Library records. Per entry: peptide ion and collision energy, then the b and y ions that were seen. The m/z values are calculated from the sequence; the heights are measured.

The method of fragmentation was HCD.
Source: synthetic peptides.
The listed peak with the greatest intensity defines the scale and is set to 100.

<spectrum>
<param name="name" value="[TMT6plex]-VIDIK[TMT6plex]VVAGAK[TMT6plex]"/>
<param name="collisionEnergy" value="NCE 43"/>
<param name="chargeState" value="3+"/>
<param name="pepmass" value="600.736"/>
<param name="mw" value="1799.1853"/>
<mz>329.239 376.276 387.258 442.323 447.313 504.334 514.349 557.350 563.884 565.887 575.371 613.418 622.429 648.936 670.434 674.440 677.447 679.942 712.966 736.484 773.508 1027.692 1126.760 1130.766 1225.828</mz>
<intensity>68 33 1 20 13 45 45 100 32 12 56 21 49 9 19 39 9 11 3 12 20 3 2 2 1</intensity>
<assignment>"b1+" "y1+" "y6++" "b2+" "y2+" "y3+" "b5++" "b3+" "b6++" "y7++" "y4+" "b7++" "y8++" "b8++" "b4+" "y5+" "b9++" "y9++" "b10++" "y10++" "y6+" "b5+" "b6+" "y7+" "b7+"</assignment>
</spectrum>

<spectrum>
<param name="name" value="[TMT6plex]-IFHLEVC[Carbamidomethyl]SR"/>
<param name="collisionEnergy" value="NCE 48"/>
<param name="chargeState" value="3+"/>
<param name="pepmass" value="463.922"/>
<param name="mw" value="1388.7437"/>
<mz>175.119 262.151 314.194 343.254 422.182 490.323 521.250 627.382 650.293 763.377</mz>
<intensity>15 8 5 100 9 69 13 9 13 6</intensity>
<assignment>"y1+" "y2+" "b3++" "b1+" "y3+" "b2+" "y4+" "b3+" "y5+" "y6+"</assignment>
</spectrum>

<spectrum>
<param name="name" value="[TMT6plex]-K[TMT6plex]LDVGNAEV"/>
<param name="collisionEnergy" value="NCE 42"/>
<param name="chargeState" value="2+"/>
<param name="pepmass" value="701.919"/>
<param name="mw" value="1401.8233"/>
<mz>118.086 457.807 486.318 543.340 578.858 587.428 643.379 700.512 815.539 914.608 971.629 1085.672</mz>
<intensity>3 12 34 100 24 10 9 3 18 1 4 6</intensity>
<assignment>"y1+" "b4++" "b5++" "b6++" "b7++" "b1+" "b8++" "b2+" "b3+" "b4+" "b5+" "b6+"</assignment>
</spectrum>

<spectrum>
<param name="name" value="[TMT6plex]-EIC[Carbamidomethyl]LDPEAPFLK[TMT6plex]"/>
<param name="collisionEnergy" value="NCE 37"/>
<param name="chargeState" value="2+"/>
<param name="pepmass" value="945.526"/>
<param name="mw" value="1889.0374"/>
<mz>359.213 376.276 472.297 489.360 632.328 636.428 733.481 745.412 804.518 860.439 933.561 957.491 1030.613 1086.534 1145.640 1157.571 1258.724 1401.692 1418.755 1514.776 1531.839</mz>
<intensity>48 34 23 18 30 4 59 12 22 100 3 1 59 12 5 11 2 2 3 1 2</intensity>
<assignment>"b1+" "y1+" "b2+" "y2+" "b3+" "y3+" "y4+" "b4+" "y5+" "b5+" "y6+" "b6+" "y7+" "b7+" "y8+" "b8+" "y9+" "b10+" "y10+" "b11+" "y11+"</assignment>
</spectrum>

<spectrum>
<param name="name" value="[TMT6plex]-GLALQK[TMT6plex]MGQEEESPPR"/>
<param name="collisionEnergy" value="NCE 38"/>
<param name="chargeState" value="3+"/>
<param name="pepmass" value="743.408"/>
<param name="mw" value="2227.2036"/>
<mz>175.119 272.172 287.192 369.224 400.276 456.257 471.313 535.360 584.397 585.299 600.881 629.391 693.421 712.456 714.342 757.942 758.885 822.463 843.384 879.456 886.984 914.975 930.500 971.517 1027.553 1028.464 1159.505</mz>
<intensity>26 15 30 58 38 100 50 67 34 28 42 27 34 25 25 48 15 51 10 13 77 18 42 14 18 30 27</intensity>
<assignment>"y1+" "y2+" "b1+" "y3+" "b2+" "y4+" "b3+" "b6++" "b4+" "y5+" "b7++" "b8++" "b9++" "b5+" "y6+" "b10++" "y11++" "b11++" "y7+" "y13++" "b12++" "y14++" "b13++" "y15++" "b15++" "y9+" "y10+"</assignment>
</spectrum>

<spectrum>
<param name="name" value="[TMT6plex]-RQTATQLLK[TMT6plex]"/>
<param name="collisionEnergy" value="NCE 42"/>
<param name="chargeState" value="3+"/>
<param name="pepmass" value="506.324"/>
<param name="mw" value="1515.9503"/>
<mz>193.639 245.184 257.669 308.192 343.711 376.276 386.271 394.235 458.264 489.360 514.806 571.348 602.444 615.378 686.415 730.502 787.462 831.550 915.521 1028.605 1141.689</mz>
<intensity>5 2 4 9 6 100 10 12 51 94 19 7 38 4 5 9 9 6 15 5 3</intensity>
<assignment>"b1++" "y2++" "b2++" "b3++" "b4++" "y1+" "b1+" "b5++" "b6++" "y2+" "b7++" "b8++" "y3+" "b3+" "b4+" "y4+" "b5+" "y5+" "b6+" "b7+" "b8+"</assignment>
</spectrum>

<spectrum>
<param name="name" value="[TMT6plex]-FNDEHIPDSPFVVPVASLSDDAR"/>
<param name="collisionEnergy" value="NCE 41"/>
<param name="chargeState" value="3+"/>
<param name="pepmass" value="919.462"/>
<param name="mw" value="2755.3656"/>
<mz>175.119 246.156 361.183 377.239 436.709 491.282 493.251 563.242 599.291 606.308 642.807 676.326 735.351 763.358 764.867 834.395 872.410 933.464 985.494 1030.516 1129.585 1228.653 1472.774 1559.806 1771.886</mz>
<intensity>18 66 21 2 57 6 15 2 5 70 2 3 100 8 5 16 100 8 42 81 16 8 7 3 3</intensity>
<assignment>"y1+" "y2+" "y3+" "b1+" "b5++" "b2+" "b6++" "y5+" "b8++" "b3+" "b9++" "y6+" "b4+" "y7+" "b11++" "y8+" "b5+" "y9+" "b6+" "y10+" "y11+" "y12+" "y14+" "y15+" "y17+"</assignment>
</spectrum>

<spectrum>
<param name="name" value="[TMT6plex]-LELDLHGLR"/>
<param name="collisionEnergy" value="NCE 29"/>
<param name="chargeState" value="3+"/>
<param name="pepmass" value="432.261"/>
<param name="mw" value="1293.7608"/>
<mz>175.119 241.645 288.203 298.187 343.254 345.224 355.701 412.243 472.297 475.779 476.764 482.283 504.290 585.381 595.367 700.408 710.394 813.492 823.478 952.521</mz>
<intensity>8 79 3 73 6 72 3 4 23 6 2 43 3 11 6 100 5 22 1 1</intensity>
<assignment>"y1+" "y4++" "y2+" "y5++" "b1+" "y3+" "y6++" "y7++" "b2+" "b6++" "y8++" "y4+" "b7++" "b3+" "y5+" "b4+" "y6+" "b5+" "y7+" "y8+"</assignment>
</spectrum>

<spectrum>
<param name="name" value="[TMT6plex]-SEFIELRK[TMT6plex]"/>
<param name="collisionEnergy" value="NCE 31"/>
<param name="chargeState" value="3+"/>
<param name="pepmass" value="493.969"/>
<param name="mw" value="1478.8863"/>
<mz>317.202 323.234 376.276 446.245 517.832 552.816 582.353 593.313 706.397 835.440</mz>
<intensity>1 100 9 7 5 2 1 9 5 17</intensity>
<assignment>"b1+" "y3++" "y1+" "b2+" "y6++" "b7++" "y7++" "b3+" "b4+" "b5+"</assignment>
</spectrum>

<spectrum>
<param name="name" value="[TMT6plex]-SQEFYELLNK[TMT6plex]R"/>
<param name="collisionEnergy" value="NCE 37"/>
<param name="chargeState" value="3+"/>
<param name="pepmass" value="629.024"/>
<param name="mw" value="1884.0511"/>
<mz>175.119 266.692 317.202 323.714 380.256 436.798 445.261 501.319 532.377 574.303 582.851 646.420 656.385 720.906 721.372 759.504 784.935 855.977 872.588 884.435 1001.630 1013.478 1126.562 1164.694 1239.646 1311.762 1353.689 1440.805</mz>
<intensity>42 9 22 6 9 100 22 6 4 80 14 13 35 15 95 17 29 63 17 48 16 90 28 14 7 11 5 5</intensity>
<assignment>"y1+" "y2++" "b1+" "y3++" "y4++" "y5++" "b2+" "y6++" "y2+" "b3+" "y7++" "y3+" "y8++" "y9++" "b4+" "y4+" "y10++" "b10++" "y5+" "b5+" "y6+" "b6+" "b7+" "y7+" "b8+" "y8+" "b9+" "y9+"</assignment>
</spectrum>

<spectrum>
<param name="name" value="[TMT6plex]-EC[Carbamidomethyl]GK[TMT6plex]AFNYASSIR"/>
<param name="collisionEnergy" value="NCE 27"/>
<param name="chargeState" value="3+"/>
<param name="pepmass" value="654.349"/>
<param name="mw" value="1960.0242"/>
<mz>175.119 288.203 359.213 375.235 462.267 467.265 502.784 519.243 533.304 576.318 633.339 693.391 696.367 714.871 721.901 750.389 793.906 801.917 810.410 837.422 893.964 957.479 1028.516</mz>
<intensity>100 7 32 4 6 30 42 8 13 34 45 2 6 20 10 22 18 22 7 32 22 6 4</intensity>
<assignment>"y1+" "y2+" "b1+" "y3+" "y4+" "b4++" "b5++" "b2+" "y5+" "b6++" "b7++" "y10++" "y6+" "b8++" "y11++" "b9++" "b10++" "y12++" "y7+" "b11++" "b12++" "y8+" "y9+"</assignment>
</spectrum>